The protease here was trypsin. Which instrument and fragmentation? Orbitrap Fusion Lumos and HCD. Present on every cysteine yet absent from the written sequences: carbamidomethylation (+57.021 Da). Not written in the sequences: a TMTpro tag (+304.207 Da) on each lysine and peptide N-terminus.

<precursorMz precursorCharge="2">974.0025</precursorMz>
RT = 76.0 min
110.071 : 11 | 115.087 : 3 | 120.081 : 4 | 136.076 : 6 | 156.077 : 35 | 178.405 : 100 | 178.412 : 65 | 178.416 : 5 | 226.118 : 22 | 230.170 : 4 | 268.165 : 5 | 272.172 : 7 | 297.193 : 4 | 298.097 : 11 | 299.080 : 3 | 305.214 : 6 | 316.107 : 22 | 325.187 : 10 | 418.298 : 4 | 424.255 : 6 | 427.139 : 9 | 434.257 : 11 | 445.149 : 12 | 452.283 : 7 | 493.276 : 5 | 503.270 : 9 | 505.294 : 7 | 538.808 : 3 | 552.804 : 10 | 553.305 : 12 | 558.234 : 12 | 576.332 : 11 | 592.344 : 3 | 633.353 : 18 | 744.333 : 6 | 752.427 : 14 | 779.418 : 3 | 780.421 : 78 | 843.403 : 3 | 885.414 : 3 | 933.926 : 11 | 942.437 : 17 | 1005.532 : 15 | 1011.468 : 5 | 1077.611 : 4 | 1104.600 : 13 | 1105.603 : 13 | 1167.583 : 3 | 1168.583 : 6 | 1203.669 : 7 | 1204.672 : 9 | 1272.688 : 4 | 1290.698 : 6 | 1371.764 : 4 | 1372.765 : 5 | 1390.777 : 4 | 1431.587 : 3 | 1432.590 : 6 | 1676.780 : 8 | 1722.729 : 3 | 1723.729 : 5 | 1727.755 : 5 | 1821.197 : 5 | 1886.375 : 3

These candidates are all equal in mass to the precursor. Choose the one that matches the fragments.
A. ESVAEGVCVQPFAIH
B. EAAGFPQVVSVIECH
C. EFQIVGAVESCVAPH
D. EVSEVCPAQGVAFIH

Which one? B, EAAGFPQVVSVIECH. Totals of matched b and y ions: 2 for A, 16 for B, 2 for C and 2 for D.

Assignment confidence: confident
Labelled peaks:
- 156.077: y1 +H
- 316.107: y2 +C
- 445.149: y3 +E
- 558.234: y4 +I
- 744.333: y6 +SV
- 843.403: y7 +V
- 1167.583: y10 +PQV
- 434.257: b1 +E
- 505.294: b2 +A
- 576.332: b3 +A
- 633.353: b4 +G
- 780.421: b5 +F
- 1005.532: b7 +PQ
- 1104.600: b8 +V
- 1203.669: b9 +V
- 1290.698: b10 +S
- 298.097: y2-H2O
- 427.139: y3-H2O
- 1272.688: b10-H2O
- 1371.764: b11-H2O
- 752.427: a5
- 226.118: int PQ
- 325.187: int PQV
- 424.255: int PQVV
- 110.071: imm. H
- 120.081: imm. F
- 305.214: intact tag
- 1105.603: b8 M+1
- 1204.672: b9 M+1
- 1372.765: b11-H2O M+1